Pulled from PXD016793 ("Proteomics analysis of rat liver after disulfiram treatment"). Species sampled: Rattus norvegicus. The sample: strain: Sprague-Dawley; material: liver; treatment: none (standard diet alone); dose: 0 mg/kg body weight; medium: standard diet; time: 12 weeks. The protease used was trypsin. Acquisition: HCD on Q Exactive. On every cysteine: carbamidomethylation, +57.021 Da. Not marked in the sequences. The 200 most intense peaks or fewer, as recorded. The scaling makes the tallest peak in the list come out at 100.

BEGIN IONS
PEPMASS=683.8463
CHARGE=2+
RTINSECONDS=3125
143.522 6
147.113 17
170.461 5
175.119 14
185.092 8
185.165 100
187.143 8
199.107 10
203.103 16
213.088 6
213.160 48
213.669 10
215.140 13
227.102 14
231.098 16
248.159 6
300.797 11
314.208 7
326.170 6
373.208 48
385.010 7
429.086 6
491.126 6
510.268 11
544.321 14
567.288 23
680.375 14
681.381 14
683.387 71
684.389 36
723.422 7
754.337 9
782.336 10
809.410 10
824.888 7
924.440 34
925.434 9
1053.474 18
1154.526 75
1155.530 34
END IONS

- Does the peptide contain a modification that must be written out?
  No, none.

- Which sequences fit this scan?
  * VLTEDELGHPEK, probability 99%

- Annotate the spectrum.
  y1 at 147.113 | a2 at 185.165 | int. LT-CO at 187.143 | int. PE-CO at 199.107 | int. TE-CO at 203.103 | int. TE-H2O at 213.088 | b2 at 213.160 | int. LT at 215.140 | int. PE at 227.102 | int. TE at 231.098 | b3 at 314.208 | y3 at 373.208 | y4 at 510.268 | y5 at 567.288 | y6 at 680.375 | y7 at 809.410 | y8 at 924.440 | y9 at 1053.474 | y10 at 1154.526 | y10 iso1 at 1155.530

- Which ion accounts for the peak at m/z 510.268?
  Peak m/z 510.268 -> y4: the last 4 residues (HPEK), charge 1+.